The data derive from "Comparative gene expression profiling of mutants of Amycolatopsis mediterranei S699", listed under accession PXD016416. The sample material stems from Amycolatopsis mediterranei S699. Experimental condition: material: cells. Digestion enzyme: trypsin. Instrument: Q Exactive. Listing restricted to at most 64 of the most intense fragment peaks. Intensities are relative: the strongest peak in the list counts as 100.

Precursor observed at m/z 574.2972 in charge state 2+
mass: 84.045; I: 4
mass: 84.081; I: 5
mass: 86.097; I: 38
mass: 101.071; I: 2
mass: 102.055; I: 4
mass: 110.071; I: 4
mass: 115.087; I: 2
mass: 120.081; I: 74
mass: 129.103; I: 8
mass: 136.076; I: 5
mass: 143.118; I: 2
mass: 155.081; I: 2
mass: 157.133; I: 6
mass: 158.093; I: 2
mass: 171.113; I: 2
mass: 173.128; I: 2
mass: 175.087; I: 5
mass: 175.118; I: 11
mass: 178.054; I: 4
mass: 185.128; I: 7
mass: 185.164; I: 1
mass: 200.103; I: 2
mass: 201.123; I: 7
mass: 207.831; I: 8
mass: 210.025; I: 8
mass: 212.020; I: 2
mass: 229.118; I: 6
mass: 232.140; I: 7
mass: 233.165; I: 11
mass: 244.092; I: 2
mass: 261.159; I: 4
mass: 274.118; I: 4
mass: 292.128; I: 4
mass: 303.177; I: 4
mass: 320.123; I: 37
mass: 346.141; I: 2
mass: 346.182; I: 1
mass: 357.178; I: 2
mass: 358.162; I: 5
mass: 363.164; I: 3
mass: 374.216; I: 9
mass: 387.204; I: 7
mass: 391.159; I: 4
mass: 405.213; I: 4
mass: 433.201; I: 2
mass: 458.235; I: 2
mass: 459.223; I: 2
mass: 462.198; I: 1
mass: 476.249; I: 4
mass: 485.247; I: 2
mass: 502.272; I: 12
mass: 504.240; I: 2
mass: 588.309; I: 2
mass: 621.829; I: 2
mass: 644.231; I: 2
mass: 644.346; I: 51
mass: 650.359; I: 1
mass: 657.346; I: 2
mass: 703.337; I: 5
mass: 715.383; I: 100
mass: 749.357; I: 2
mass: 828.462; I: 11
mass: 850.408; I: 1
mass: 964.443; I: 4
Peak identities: [(175.118, "y(1)+ +R"), (232.140, "y(2)+ +G"), (303.177, "y(3)+ +A"), (374.216, "y(4)+ +A"), (502.272, "y(5)+ +Q"), (644.346, "y(7)+ +AA"), (715.383, "y(8)+ +A"), (828.462, "y(9)+ +I"), (320.123, "b(3)+ +GDF"), (504.240, "b(5)+ +IA"), (158.093, "y(1)-NH3+"), (485.247, "y(5)-NH3+"), (292.128, "a(3)+"), (476.249, "a(5)+"), (157.133, "internal-IA-CO"), (185.128, "internal-IA"), (200.103, "internal-AQ"), (233.165, "internal-FI-CO"), (261.159, "internal-FI"), (84.045, "immonium Q-NH3"), (86.097, "immonium L/I"), (101.071, "immonium Q"), (120.081, "immonium F")]
Shortlist:
  GDFIAAAQAAGR [high, 99%]
Mods: none
Molecular formula: C49H78N16O16
Monoisotopic mass: 1146.5782 Da
Explained intensity: 75%
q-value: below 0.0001
Protein: Pup--protein ligase (pafA, A0A9R0NZE2)
Protein's organism: Amycolatopsis mediterranei